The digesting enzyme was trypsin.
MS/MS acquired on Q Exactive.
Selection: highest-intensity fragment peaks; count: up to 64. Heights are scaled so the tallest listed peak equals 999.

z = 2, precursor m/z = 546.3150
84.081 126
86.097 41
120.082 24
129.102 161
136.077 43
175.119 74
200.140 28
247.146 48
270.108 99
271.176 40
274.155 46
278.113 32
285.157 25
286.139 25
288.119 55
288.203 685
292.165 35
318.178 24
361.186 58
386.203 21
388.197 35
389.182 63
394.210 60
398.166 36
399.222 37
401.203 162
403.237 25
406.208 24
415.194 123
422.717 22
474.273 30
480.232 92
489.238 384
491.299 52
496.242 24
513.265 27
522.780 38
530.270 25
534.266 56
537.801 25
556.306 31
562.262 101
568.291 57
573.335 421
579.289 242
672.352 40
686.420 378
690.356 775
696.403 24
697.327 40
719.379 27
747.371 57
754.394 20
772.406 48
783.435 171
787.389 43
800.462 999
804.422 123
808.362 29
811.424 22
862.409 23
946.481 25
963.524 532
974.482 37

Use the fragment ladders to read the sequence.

The neutral mass is 1090.615 Da for the 2+ precursor at m/z 546.3150.

Start at 19.018 (water plus a proton) and follow the y series from the C-terminus:
y1 175.119: +156.101 = R
y2 288.203: +113.084 = L/I
y? 573.335: +285.132 = a gap consistent with E + R, or V + W
y? 686.420: +113.085 = L/I
y? 800.462: +114.042 = N
y? 963.524: +163.062 = Y
Whole peptide (MH+) minus the last y ion: 128.10 = K

b series, reading in from the N-terminus, initial value a proton (1.007):
b2 292.165: +291.158 = a gap consistent with K + Y
b3 406.208: +114.043 = N
b? 804.422: +398.214 = residues left unassigned
The whole peptide (MH+ - H2O) lies 269.19 above the last b ion, matching a gap consistent with L/I + R

These steps get as far as KYNL<gap 285.132>LR, leaving the gaps open. L stands for leucine or isoleucine, which have the same mass.

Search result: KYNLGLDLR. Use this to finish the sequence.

The gap of 285.132 is GLD, calculated 285.132.
Its calculated mass is 1090.613 Da, and the precursor gives 1090.615.

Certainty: secure, 99%
Identified fragments:
- 84.08: K-NH3 immonium
- 86.10: L/I immonium
- 136.08: Y immonium
- 175.12: y1
- 271.18: y2-NH3
- 274.16: b2-H2O
- 278.11: internal YN
- 285.16: internal NLG
- 286.14: internal GLD
- 288.20: y2
- 292.17: b2
- 386.20: y3-NH3
- 388.20: b3-H2O
- 389.18: b3-NH3
- 399.22: internal LGLD
- 406.21: b3
- 537.80: prec-NH3++
- 556.31: y5-NH3
- 573.34: y5
- 686.42: y6
- 783.44: y7-NH3
- 800.46: y7
- 804.42: b7
- 963.52: y8